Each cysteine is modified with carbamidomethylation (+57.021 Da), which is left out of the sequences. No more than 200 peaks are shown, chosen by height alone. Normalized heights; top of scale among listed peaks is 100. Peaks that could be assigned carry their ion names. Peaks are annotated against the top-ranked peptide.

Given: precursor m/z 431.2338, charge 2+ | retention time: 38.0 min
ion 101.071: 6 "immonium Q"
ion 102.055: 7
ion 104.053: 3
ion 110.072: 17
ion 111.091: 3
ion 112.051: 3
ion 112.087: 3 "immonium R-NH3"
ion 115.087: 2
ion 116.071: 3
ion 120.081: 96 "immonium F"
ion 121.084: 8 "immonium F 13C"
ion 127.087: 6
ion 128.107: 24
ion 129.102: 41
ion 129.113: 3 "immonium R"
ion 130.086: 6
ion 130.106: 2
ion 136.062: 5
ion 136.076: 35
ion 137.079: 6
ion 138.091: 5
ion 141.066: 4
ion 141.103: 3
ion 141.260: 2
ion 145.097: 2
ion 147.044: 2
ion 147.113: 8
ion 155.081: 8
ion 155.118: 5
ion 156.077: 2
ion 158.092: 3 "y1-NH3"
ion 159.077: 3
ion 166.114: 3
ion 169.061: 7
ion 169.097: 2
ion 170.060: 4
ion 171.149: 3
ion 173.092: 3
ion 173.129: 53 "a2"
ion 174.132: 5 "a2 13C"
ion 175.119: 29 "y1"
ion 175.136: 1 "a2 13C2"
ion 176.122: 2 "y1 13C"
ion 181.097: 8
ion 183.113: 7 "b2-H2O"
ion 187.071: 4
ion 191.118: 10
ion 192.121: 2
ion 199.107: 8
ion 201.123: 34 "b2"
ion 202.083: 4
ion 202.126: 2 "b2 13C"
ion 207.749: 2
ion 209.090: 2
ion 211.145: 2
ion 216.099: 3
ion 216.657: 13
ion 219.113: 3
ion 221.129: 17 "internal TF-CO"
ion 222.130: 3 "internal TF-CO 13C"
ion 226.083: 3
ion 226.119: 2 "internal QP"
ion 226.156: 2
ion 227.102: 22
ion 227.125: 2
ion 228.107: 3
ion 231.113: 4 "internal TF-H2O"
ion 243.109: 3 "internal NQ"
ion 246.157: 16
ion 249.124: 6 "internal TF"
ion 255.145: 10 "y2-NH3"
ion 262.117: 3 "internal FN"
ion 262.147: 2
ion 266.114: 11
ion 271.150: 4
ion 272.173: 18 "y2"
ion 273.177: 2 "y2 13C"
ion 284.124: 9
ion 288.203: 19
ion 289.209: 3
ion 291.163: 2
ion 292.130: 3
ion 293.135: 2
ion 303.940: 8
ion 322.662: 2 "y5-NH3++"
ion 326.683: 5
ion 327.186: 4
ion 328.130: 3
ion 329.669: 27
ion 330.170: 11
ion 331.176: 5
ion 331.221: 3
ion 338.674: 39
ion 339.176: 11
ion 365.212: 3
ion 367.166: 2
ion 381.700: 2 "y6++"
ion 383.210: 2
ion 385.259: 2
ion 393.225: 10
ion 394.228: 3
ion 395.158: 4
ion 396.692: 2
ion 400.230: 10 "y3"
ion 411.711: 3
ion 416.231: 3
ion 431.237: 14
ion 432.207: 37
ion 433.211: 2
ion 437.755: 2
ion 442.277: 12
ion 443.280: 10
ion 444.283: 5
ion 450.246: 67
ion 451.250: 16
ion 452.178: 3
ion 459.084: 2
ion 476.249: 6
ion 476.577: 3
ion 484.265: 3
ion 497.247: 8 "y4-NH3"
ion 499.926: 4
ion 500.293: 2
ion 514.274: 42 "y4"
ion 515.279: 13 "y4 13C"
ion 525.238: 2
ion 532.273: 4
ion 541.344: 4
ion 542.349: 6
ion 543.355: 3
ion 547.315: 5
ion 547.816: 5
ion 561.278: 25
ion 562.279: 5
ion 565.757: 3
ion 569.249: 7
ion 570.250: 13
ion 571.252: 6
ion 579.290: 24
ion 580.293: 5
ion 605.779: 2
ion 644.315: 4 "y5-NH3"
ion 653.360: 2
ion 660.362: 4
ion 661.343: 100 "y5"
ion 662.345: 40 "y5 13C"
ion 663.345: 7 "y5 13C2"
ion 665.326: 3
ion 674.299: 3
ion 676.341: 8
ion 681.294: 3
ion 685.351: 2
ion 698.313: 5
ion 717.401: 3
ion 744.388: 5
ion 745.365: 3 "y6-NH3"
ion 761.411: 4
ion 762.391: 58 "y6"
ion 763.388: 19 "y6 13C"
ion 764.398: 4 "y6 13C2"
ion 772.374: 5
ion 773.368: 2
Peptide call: VTFNQPR (prob. 99%)
Molecular formula: C38H60N12O11 | Calculated mass: 860.4505 Da | Error: +3.0 ppm | Explained intensity: 41% | Backbone bonds with an ion: 6 of 6 | Neutral mass: 860.453 Da | Stretches of unproven order: none
Likely also present: EGPEGFAR (2+, m/z 431.71): 187.071 [b2], 246.157 [y2], 284.124 [b3], 393.225 [y3], 450.246 [y4], 579.290 [y5], 676.341 [y6]

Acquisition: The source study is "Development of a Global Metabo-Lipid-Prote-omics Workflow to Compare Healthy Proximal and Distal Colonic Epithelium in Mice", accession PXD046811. Organism(s): Mus musculus. Experimental condition: genotype: wild type; health: healthy. The digesting enzyme was trypsin. Mass spectrometer Q Exactive HF-X, fragmentation HCD.